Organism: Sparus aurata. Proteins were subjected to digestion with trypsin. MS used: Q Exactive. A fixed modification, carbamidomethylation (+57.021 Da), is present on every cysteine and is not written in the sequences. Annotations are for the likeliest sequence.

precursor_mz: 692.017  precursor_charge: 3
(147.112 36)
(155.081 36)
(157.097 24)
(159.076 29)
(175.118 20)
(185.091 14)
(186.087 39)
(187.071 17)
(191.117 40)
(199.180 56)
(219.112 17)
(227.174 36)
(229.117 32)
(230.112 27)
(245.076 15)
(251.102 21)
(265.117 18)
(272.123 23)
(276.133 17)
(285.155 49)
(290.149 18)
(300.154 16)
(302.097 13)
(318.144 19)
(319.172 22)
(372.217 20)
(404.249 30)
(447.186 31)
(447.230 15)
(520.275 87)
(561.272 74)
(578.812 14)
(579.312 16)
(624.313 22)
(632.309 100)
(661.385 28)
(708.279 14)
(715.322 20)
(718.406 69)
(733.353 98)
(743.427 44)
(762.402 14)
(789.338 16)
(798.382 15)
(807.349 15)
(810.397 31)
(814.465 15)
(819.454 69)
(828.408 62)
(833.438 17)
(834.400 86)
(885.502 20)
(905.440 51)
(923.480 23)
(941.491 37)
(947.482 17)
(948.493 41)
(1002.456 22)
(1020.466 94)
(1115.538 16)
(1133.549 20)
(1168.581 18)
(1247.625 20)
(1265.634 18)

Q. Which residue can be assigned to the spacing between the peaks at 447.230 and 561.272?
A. The observed gap, 114.042, agrees with the residue mass of asparagine (N), 114.043.

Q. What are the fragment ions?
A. 175.118 [y1 +R], 319.172 [y3 +GS], 447.230 [y4 +Q], 561.272 [y5 +N], 632.309 [y6 +A], 733.353 [y7 +T], 834.400 [y8 +T], 905.440 [y9 +A], 1020.466 [y10 +D], 1133.549 [y11 +I], 227.174 [b2 +LL], 828.408 [b8], 941.491 [b9 +I], 1002.456 [y10-18], 1115.538 [y11-18], 810.397 [b8-18], 923.480 [b9-18], 199.180 [a2], 159.076 [int. AD-28], 186.087 [int. AN], 187.071 [int. AD], 229.117 [int. ID], 230.112 [int. TQ], 300.154 [int. GEI], 302.097 [int. DGE]

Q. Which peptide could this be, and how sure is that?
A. LLTQADGEIIDATTANQGSR - almost certain, 99%
Probably mixed in: AFGTDSEVPGYETGGTVSGIK [z=3] - 147.112 [y1], 219.112 [b2], 276.133 [b3], 404.249 [y4], 661.385 [y7], 708.279 [b7], 718.406 [y8], 807.349 [b8], 819.454 [y9], 948.493 [y10], 1168.581 [y12], 1265.634 [y13]